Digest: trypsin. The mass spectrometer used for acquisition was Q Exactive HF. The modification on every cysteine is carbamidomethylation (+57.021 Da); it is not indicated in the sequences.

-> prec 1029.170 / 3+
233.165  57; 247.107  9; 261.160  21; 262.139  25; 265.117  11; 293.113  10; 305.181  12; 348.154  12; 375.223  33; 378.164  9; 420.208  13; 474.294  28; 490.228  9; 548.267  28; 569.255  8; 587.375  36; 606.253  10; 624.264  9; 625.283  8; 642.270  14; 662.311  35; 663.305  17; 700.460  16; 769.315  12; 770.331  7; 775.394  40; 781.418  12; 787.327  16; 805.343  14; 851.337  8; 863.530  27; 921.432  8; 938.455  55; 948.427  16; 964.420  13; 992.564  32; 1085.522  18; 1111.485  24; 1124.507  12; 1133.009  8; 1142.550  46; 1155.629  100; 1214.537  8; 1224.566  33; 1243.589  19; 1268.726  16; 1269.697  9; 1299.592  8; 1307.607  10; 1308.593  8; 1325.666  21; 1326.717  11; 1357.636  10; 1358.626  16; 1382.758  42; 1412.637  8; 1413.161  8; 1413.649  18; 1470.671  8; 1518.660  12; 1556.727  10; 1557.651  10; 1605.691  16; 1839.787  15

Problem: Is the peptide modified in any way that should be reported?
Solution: Yes. The peptide carries the following: oxidation on M15.

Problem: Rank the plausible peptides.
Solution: FINDYGTHYITSGSM[Oxidation]GGIYEYILVIDK
Match confidence: 99%

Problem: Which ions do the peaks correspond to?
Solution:
233.165	a2
261.160	b2
262.139	y2
265.117	internal YE-CO
293.113	internal YE
375.223	y3
474.294	y4
490.228	b4
587.375	y5
663.305	b11(2+)
700.460	y6
863.530	y7
948.427	b8
992.564	y8
1111.485	b9
1155.629	y9
1224.566	b10
1268.726	y10
1307.607	b11-H2O
1308.593	b11-NH3
1382.758	y12
1412.637	b12
1413.161	y25(2+)

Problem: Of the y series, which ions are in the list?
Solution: y2, y3, y4, y5, y6, y7, y8, y9, y10, y12 and y25.

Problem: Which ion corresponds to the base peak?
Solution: The peak at m/z 1155.629 is y9: the last 9 residues (YEYILVIDK), charge 1+.

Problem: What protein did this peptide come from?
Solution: Complement component C8 alpha chain (C8A, P07357), residues 333 to 359.